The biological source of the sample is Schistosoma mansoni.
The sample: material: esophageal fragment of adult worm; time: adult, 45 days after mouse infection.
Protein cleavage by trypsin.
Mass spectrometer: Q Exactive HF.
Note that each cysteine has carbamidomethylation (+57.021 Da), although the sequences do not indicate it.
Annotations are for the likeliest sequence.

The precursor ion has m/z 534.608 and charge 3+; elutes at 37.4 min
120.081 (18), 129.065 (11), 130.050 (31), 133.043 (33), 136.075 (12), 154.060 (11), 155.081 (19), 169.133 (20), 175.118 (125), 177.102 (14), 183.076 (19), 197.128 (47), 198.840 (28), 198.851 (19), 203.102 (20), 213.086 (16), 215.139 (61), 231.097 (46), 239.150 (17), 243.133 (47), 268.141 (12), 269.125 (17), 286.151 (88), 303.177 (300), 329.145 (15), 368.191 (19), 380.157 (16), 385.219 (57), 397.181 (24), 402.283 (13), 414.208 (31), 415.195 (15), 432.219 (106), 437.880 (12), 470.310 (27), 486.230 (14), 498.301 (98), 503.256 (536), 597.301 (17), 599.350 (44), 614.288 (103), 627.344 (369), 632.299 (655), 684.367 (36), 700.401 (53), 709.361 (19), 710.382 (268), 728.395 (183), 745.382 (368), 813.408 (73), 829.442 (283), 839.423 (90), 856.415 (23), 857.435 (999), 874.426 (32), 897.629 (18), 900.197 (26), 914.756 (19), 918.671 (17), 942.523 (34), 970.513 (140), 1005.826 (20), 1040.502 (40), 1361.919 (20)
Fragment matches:
mz,ion
175.118,y1 +R
303.177,y2 +Q
432.219,y3 +E
503.256,y4 +A
632.299,y5 +E
745.382,y6 +L
874.426,y7 +E
385.219,b3 +VRE
498.301,b4 +L
627.344,b5 +E
728.395,b6 +T
857.435,b7 +E
970.513,b8 +L
286.151,y2-NH3
414.208,y3-H2O
415.195,y3-NH3
486.230,y4-NH3
614.288,y5-H2O
856.415,y7-H2O
239.150,b2-NH3
120.081,b2-NH3^2
368.191,b3-NH3
710.382,b6-H2O
839.423,b7-H2O
470.310,a4
599.350,a5
700.401,a6
829.442,a7
942.523,a8
203.102,ET-CO internal
213.086,ET-H2O internal
215.139,EL-CO internal
231.097,ET internal
243.133,EL internal
329.145,AEQ internal
First choice: VRELETELEAEQR, 0.99
Elemental formula: C66H112N20O26
Calculated mass: 1600.8057 Da
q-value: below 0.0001
Order not shown by the fragments: V1-E3